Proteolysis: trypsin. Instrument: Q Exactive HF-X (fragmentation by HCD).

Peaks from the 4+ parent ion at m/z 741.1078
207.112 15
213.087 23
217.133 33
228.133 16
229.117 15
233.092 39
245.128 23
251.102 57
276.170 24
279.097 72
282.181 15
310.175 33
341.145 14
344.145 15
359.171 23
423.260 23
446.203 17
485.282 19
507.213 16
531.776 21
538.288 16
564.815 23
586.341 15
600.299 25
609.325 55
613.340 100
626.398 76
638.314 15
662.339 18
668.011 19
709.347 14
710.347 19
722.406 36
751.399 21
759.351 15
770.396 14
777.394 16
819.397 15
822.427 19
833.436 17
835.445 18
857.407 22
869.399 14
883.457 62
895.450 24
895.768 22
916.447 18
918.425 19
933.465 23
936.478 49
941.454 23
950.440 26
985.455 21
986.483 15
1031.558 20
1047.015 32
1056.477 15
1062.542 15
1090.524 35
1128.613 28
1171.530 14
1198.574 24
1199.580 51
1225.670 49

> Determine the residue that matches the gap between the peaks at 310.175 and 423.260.
The two peaks differ by 113.085; this matches leucine or isoleucine (L/I), residue mass 113.084.

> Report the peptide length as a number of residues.
Residue count: 25.

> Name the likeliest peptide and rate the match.
YDLDFKSPDDPSRYISPDQLADLYK (near certain)

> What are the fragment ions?
y2 310.175 | y3 423.260 | y4 538.288 | y5 609.325 | y6 722.406 | y9 1062.542 | y9^2+ 531.776 | y15^2+ 883.457 | y18^2+ 1047.015 | y19^2+ 1090.524 | y22^3+ 857.407 | y24^3+ 933.465 | b2 279.097 | b4 507.213 | b7 869.399 | b16^2+ 950.440 | b18^2+ 1056.477 | y7-17 833.436 | a2 251.102 | int(PDQ) 341.145 | int(DLD) 344.145